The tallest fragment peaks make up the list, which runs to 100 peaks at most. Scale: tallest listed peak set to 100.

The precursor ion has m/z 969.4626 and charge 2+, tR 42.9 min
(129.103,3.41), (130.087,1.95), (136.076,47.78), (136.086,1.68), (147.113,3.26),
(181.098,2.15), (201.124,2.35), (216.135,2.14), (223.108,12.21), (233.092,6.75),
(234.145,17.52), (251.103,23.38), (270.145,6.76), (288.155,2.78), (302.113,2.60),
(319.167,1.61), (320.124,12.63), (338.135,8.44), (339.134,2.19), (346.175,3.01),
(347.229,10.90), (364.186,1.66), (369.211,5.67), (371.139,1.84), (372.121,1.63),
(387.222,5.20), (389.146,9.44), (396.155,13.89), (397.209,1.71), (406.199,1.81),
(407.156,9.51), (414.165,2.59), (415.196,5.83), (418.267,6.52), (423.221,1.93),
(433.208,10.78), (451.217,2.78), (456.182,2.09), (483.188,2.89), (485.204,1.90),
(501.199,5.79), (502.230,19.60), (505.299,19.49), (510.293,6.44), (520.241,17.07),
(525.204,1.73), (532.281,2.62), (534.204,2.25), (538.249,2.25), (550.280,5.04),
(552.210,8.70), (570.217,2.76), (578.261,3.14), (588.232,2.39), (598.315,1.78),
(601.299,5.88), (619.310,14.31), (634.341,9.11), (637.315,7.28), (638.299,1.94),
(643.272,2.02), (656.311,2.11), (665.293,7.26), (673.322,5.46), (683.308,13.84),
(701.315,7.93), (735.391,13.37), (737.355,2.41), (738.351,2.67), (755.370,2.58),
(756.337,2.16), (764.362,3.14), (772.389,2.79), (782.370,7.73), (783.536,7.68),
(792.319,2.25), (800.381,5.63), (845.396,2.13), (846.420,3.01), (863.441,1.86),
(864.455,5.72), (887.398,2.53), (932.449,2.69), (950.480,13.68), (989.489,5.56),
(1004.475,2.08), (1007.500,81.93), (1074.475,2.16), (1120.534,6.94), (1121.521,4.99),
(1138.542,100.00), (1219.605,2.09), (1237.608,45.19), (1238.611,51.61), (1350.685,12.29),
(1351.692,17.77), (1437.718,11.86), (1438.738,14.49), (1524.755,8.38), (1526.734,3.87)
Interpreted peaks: 147.113: y1, 234.145: y2, 347.229: y3, 418.267: y4, 505.299: y5, 634.341: y6, 735.391: y7, 863.441: y8, 950.480: y9, 1007.500: y10, 1138.542: y11, 1237.608: y12, 619.310: y12++, 1350.685: y13, 1437.718: y14, 1524.755: y15, 251.103: b2, 414.165: b3, 501.199: b4, 588.232: b5, 701.315: b6, 800.381: b7, 129.103: y1-H2O, 130.087: y1-NH3, 216.135: y2-H2O, 846.420: y8-NH3, 989.489: y10-H2O, 1120.534: y11-H2O, 1121.521: y11-NH3, 1219.605: y12-H2O, 233.092: b2-H2O, 396.155: b3-H2O, 483.188: b4-H2O, 570.217: b5-H2O, 683.308: b6-H2O, 782.370: b7-H2O, 223.108: a2, 673.322: a6, 772.389: a7, 201.124: int SL, 270.145: int SSL-H2O, 288.155: int SSL, 320.124: int SYS-H2O, 338.135: int SYS, 387.222: int SSLV, 451.217: int YSSL, 136.076: Imm-Y, 1238.611: y12 isotope, 1351.692: y13 isotope
Candidate peptides:
1. YSYSSLVMGSQTESALSK [99%]
Chemical formula: C83H132N20O31S
Intensity explained: 75%
Organism: Homo sapiens
Measured neutral mass: 1936.911 Da

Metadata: Organism: Homo sapiens. Fragmentation by HCD.